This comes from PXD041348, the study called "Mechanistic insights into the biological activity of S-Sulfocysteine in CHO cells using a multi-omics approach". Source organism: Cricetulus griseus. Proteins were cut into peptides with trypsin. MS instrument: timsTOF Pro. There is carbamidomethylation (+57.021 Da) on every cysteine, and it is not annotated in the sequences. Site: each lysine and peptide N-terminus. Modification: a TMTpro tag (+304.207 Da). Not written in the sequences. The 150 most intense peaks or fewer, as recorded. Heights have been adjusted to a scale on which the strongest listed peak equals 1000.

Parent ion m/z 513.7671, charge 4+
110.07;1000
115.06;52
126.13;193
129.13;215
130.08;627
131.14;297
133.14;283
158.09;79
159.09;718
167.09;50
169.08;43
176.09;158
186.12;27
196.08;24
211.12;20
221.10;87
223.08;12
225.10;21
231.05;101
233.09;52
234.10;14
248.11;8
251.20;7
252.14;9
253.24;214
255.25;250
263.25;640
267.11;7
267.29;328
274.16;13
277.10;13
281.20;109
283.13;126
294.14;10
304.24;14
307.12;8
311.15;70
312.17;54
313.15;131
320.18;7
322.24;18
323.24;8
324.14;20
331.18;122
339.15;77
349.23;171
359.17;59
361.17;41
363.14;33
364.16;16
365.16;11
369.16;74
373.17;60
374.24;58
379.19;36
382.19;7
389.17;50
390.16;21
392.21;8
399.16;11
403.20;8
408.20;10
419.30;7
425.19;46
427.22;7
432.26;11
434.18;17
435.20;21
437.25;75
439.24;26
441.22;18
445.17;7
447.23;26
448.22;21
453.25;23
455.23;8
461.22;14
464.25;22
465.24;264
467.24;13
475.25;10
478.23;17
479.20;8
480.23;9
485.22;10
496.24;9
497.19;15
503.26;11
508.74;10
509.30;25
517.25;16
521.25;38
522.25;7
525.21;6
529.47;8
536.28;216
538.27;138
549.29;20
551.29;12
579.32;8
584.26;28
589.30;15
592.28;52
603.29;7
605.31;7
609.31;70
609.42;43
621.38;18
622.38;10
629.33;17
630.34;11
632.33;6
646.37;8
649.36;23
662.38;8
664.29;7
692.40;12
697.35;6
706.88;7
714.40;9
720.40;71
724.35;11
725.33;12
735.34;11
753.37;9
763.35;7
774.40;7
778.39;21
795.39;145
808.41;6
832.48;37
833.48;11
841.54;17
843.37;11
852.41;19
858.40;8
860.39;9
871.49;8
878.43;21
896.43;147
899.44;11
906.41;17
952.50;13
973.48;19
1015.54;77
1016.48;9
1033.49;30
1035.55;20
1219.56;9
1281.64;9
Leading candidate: CALALWHTWAPEHR 99%
Monoisotopic mass: 2051.0484 Da | Error: -4.4 ppm | Explained intensity: 46% | Observed mass: 2051.039 Da
Identified fragments: 312.17 (y2 +HR), 441.22 (y3 +E), 538.27 (y4 +P), 609.31 (y5 +A), 795.39 (y6 +W), 896.43 (y7 +T), 1033.49 (y8 +H), 517.25 (y8^2), 1219.56 (y9 +W), 465.24 (b1 +C), 536.28 (b2 +A), 649.36 (b3 +L), 720.40 (b4 +A), 629.33 (b8^2), 158.09 (y1-NH3), 521.25 (y4-NH3), 592.28 (y5-NH3), 878.43 (y7-H2O), 1016.48 (y8-NH3), 508.74 (y8-NH3^2), 437.25 (a1), 621.38 (a3), 267.11 (internal EH), 324.14 (internal WH), 359.17 (internal TWA), 364.16 (internal PEH), 435.20 (internal APEH), 110.07 (H immonium), 159.09 (W immonium), 126.13 (reporter), 129.13 (reporter), 131.14 (reporter), 133.14 (reporter), 522.25 (y4-NH3 iso1), 622.38 (a3 iso1)